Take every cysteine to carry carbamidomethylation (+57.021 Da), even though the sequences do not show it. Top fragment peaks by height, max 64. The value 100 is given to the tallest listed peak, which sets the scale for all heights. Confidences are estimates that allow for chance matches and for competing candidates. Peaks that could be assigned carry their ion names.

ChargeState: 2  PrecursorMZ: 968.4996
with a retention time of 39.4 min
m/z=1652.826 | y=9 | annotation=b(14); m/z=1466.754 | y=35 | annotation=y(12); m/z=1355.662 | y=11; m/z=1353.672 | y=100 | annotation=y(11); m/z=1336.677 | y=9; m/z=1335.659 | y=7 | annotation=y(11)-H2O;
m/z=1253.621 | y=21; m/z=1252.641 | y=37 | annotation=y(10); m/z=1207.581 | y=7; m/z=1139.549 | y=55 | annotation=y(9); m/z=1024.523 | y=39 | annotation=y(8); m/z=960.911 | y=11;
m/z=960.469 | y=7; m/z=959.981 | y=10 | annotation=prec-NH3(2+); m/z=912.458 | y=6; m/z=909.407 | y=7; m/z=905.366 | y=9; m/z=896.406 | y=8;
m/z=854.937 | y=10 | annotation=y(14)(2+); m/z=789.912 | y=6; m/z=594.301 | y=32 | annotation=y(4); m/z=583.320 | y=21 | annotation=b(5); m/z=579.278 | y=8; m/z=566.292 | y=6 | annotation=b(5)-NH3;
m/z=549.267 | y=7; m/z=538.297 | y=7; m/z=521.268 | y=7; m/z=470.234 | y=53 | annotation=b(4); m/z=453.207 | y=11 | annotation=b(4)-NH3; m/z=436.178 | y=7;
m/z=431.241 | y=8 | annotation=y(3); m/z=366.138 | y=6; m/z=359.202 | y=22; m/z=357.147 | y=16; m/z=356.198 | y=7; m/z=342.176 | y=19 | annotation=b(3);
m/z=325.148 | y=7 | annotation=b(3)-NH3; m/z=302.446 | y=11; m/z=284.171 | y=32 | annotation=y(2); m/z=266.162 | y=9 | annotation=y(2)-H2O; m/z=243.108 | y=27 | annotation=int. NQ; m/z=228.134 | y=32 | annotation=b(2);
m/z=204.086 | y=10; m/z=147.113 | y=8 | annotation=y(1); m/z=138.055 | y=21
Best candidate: INNQLTLDSNTKYFHK
Match confidence: confident
Molecular formula: C86H134N24O27
Calculated mass: 1934.9850 Da
Error: -0.2 ppm
Matched intensity: 71%
Bond coverage: 11 of 15
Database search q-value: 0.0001
Source protein: Apolipoprotein B-100 (APOB, P04114)
Observed mass: 1934.985 Da

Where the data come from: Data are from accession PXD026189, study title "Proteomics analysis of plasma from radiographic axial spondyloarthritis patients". Derived from Homo sapiens. Experimental condition: material: depleted plasma; treatment: adalimumab; clinical group: axial spondyloarthritis, non-responder. The protease used was trypsin. Measurements were performed with Q Exactive HF as the instrument.